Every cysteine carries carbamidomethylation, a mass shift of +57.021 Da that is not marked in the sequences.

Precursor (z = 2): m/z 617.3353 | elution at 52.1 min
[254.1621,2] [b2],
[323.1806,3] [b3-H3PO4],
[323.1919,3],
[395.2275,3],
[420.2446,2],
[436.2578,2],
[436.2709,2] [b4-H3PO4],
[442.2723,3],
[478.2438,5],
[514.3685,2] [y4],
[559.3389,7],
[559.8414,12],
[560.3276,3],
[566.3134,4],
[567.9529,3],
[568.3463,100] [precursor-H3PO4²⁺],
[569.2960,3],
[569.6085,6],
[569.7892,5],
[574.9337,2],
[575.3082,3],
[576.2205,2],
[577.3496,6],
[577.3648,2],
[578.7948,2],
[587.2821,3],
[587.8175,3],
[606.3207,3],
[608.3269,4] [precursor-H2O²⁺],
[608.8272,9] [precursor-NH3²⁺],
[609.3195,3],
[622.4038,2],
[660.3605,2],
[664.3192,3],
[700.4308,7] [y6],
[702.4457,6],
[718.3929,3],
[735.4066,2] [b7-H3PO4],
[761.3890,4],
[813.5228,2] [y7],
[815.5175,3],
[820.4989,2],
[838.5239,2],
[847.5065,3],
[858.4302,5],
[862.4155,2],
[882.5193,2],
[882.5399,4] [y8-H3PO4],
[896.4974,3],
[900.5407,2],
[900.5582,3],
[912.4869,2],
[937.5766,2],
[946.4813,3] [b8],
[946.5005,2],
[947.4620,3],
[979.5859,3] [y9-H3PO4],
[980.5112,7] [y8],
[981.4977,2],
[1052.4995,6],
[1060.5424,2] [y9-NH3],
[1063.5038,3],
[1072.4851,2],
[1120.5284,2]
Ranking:
#1 RPS[+79.9663]LGELLLR (99%)
Formula: C51H93N16O17P
Monoisotopic mass: 1232.6642 Da
Explained intensity: 49%
Cleavages seen: 5 of 9
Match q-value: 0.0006
From protein: FHF complex subunit HOOK-interacting protein 1B (FHIP1B, Q8N612)
Position in protein: 857-866

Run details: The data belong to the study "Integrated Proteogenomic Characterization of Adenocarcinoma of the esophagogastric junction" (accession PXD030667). Sampled organism(s): Homo sapiens. Enzyme used for proteolysis: trypsin. The mass spectrometer used for acquisition was autoflex.